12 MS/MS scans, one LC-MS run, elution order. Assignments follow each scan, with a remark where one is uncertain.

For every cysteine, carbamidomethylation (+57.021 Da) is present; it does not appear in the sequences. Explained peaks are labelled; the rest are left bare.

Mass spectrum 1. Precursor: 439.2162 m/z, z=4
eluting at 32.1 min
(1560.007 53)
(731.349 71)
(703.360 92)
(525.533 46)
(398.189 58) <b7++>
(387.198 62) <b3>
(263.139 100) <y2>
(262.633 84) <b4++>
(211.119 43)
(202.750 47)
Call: RTEHAEAIHSACKPF
Certainty: 75%

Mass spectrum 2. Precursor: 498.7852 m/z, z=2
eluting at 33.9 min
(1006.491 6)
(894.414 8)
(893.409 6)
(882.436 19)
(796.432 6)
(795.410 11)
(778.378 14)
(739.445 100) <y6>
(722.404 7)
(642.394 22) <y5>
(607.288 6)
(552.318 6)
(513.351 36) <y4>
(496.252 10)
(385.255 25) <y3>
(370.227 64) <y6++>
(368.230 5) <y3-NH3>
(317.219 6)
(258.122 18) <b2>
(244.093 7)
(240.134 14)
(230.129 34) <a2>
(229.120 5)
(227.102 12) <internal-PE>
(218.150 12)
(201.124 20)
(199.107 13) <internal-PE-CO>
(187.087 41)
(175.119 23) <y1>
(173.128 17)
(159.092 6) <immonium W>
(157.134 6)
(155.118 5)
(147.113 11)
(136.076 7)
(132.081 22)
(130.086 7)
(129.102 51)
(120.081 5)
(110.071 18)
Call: AWPEKPIR
Certainty: 99%
Molecular formula: C47H73N13O11
Explained intensity: 50%

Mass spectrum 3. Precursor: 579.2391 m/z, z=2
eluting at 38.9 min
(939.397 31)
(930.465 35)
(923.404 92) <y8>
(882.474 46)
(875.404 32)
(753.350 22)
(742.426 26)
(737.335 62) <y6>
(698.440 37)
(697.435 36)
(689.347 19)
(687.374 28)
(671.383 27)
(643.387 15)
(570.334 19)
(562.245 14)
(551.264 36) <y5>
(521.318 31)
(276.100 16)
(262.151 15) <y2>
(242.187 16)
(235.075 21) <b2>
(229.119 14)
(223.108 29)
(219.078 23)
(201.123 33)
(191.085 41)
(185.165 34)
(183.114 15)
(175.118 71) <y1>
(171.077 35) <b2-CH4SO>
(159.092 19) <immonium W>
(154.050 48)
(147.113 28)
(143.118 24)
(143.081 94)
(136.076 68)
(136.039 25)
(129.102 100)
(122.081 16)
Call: SM[+15.9949]GEWSMASR
Certainty: 98%
Molecular formula: C46H72N14O17S2
Explained intensity: 25%

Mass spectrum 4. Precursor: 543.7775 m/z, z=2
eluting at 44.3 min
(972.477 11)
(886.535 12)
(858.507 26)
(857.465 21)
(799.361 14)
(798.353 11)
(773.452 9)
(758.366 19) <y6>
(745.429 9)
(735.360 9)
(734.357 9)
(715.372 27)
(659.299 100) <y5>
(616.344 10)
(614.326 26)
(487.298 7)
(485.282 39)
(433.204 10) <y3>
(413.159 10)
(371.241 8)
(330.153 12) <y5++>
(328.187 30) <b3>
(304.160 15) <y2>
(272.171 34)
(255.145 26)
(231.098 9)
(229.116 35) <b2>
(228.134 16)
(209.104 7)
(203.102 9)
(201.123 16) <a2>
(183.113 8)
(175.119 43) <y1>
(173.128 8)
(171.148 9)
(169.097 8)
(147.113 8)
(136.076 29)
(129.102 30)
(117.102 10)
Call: LDVVPEEER selected as M+1
Certainty: 99%
Molecular formula: C46H76N12O18
Explained intensity: 37%

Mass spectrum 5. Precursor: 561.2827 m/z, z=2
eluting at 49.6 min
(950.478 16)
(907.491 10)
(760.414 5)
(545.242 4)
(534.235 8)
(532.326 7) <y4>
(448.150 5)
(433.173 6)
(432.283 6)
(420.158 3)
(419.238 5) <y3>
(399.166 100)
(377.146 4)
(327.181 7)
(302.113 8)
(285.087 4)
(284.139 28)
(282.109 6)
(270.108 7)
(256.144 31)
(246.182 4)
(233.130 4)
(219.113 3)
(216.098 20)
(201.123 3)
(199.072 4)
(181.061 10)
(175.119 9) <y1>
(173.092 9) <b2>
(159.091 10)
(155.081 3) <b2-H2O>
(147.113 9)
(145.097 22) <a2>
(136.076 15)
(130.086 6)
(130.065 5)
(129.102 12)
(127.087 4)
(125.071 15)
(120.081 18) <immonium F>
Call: TAGGSTDIPFR
Certainty: 75%

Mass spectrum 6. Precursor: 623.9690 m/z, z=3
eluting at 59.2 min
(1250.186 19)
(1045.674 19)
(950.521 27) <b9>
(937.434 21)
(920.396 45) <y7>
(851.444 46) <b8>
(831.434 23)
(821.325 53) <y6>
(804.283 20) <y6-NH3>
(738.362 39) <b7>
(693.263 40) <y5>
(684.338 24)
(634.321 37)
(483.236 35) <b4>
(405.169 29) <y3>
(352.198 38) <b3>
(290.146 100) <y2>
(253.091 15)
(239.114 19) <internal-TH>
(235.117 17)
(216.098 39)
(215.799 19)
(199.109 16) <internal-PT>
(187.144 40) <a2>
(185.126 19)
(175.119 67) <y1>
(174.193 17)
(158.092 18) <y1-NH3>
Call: ITHMPTGIVVQCQN[+0.9840]DR
Certainty: 99%
Molecular formula: C77H128N24O26S2
Explained intensity: 70%

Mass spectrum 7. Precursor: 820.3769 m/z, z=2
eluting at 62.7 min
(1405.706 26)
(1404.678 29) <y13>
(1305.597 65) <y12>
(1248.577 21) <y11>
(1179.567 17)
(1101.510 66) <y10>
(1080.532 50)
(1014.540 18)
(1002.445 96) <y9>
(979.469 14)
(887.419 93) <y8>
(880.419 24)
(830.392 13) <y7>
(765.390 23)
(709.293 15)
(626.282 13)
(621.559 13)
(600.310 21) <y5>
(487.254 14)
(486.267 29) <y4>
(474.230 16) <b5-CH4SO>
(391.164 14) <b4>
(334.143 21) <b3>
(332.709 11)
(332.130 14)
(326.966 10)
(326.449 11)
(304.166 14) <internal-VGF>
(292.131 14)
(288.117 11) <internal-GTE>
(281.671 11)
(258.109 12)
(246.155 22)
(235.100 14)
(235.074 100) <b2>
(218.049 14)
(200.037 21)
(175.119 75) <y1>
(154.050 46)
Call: SM[+15.9949]VGFVDGTENPVDR selected as M+1
Certainty: 99%
Molecular formula: C68H107N19O26S
Explained intensity: 62%

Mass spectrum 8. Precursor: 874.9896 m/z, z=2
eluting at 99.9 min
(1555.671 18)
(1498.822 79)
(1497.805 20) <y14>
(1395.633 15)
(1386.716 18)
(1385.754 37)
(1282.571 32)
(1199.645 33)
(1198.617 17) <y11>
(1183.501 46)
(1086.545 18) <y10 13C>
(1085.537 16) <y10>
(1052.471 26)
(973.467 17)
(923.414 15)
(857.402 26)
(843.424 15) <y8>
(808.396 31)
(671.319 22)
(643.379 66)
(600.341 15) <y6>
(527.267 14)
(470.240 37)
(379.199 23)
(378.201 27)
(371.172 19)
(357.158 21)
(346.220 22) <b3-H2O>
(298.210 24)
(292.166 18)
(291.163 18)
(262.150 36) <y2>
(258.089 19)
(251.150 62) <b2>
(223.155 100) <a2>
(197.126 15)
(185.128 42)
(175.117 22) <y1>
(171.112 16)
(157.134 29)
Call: HIISVLLENEPGALSR selected as M+1
Certainty: 90%
Molecular formula: C77H130N22O24
Explained intensity: 30%

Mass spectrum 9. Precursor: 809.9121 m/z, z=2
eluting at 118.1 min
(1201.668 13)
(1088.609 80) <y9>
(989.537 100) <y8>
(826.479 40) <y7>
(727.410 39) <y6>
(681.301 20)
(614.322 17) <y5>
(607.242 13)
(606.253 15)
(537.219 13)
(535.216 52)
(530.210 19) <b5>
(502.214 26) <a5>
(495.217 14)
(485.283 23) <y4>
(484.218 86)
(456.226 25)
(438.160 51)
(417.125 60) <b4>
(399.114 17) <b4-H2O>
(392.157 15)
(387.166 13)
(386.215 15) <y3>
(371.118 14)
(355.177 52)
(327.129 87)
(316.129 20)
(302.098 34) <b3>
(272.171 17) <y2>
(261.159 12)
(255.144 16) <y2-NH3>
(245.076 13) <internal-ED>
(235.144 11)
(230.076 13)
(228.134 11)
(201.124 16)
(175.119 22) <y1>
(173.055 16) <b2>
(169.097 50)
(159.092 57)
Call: N[+0.9840]GEDIVYVLEVNPR selected as M+1
Certainty: 90%
Molecular formula: C71H112N18O25
Explained intensity: 45%

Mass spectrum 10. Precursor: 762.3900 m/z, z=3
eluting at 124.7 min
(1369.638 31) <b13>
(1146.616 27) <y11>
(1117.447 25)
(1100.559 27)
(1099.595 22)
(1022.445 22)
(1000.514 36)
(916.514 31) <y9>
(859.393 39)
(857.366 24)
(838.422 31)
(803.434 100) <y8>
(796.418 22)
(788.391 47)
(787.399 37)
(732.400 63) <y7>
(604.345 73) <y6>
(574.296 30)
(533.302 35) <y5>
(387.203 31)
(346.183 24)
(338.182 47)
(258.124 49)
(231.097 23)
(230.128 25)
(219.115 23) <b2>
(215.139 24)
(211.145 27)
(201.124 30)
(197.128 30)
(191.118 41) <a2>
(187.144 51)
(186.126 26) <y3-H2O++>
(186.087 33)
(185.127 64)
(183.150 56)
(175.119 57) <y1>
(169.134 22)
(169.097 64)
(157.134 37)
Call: AFN[+0.9840]ASHPAQTLTEIAQASGLTR
Certainty: 70%
Next best: AFNASHPAQ[+0.9840]TLTEIAQASGLTR, probability 20%

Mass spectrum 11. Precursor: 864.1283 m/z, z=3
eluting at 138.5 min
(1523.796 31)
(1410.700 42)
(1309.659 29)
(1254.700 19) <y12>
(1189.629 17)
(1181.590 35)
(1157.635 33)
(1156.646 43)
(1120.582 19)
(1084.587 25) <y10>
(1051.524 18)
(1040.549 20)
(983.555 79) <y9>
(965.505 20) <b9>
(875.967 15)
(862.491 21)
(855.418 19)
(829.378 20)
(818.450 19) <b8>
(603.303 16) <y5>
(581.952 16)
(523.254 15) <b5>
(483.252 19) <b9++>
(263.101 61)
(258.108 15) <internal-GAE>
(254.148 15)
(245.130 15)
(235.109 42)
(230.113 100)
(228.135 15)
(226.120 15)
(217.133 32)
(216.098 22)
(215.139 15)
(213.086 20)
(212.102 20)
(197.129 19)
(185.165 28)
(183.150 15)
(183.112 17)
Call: AHSLNPVVM[+15.9949]IGAEGLTPAVLAEIDR selected as M+1
Certainty: 90%
Molecular formula: C113H189N31O36S
Explained intensity: 22%

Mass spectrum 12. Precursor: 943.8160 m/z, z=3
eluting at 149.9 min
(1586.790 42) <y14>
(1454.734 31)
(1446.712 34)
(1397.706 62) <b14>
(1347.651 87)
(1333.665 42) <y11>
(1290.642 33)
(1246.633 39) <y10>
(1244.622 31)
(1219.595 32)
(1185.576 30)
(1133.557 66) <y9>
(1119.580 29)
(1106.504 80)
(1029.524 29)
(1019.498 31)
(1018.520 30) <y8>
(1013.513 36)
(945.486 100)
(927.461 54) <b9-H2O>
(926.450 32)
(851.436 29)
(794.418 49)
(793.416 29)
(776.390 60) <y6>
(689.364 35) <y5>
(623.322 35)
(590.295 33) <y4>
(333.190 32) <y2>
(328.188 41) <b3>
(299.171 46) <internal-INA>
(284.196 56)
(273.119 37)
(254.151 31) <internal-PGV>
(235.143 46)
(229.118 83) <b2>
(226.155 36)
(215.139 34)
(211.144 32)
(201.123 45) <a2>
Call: LDVLFN[+0.9840]NAGINAPGVSIDELSVEQWK
Certainty: 30%
Next best: LDVLFNN[+0.9840]AGINAPGVSIDELSVEQWK, probability 30%; LDVLFNNAGIN[+0.9840]APGVSIDELSVEQWK, probability 25%

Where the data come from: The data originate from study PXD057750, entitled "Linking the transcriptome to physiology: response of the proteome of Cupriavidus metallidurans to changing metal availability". Sample: Cupriavidus metallidurans CH34. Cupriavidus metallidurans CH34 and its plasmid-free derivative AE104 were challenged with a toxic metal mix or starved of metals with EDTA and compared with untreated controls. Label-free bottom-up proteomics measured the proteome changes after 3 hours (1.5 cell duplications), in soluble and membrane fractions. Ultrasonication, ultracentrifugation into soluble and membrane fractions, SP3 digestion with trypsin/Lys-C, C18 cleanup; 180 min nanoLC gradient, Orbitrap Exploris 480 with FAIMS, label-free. Recorded for this sample: medium: Tris-buffered mineral salt medium with sodium gluconate. Proteins were subjected to digestion with trypsin. Acquired on Orbitrap Exploris 480 with HCD.